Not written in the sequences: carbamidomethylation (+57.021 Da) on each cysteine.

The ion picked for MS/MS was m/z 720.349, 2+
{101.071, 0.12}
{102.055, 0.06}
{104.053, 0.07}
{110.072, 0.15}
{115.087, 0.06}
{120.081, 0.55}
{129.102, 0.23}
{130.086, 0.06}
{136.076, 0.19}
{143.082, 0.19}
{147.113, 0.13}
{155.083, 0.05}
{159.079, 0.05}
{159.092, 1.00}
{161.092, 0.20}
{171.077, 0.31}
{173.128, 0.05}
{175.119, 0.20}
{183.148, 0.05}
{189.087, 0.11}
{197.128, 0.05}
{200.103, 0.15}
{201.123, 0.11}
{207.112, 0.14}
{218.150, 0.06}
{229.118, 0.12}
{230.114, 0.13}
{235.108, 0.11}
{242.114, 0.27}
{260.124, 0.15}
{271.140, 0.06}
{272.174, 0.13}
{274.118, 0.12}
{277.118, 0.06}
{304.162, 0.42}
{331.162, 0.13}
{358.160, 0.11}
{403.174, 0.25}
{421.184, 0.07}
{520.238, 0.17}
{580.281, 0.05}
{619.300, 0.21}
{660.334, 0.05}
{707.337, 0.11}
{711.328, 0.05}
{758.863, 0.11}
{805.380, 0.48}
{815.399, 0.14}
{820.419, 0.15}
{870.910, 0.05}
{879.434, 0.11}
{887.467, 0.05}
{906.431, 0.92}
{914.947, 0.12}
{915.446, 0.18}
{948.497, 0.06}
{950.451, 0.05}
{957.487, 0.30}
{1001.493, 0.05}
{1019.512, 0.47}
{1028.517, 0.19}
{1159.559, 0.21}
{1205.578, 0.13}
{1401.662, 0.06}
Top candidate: FSWLTWVTDER - 99%
PTMs: none
Molecular formula: C68H94N16O19
Theoretical neutral mass: 1438.6881 Da
Source protein: Prolyl endopeptidase FAP (FAP, Q12884)
Position in protein: 293-303
Taxon: Homo sapiens
Observed mass: 1438.683 Da
Residues the ladder does not order: F1-S2, T8-D9
Fragment ions: 102.055 immonium E, 120.081 immonium F, 159.092 immonium W, 173.128 internal VT-CO, 175.119 y_1, 201.123 internal VT, 207.112 a_2, 235.108 b_2, 274.118 internal SW, 304.162 y_2, 403.174 b_3-H2O, 421.184 b_3, 520.238 y_4, 619.300 y_5, 805.380 y_6, 906.431 y_7, 1001.493 y_8-H2O, 1019.512 y_8, 1205.578 y_9

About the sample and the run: Organism: Homo sapiens. Recorded for this sample: material: lung tissue; clinical group: lung adenocarcinoma tumor; method: nanoLC-MS/MS, Q Exactive Plus, data-dependent, label-free. How were the ions fragmented? By HCD.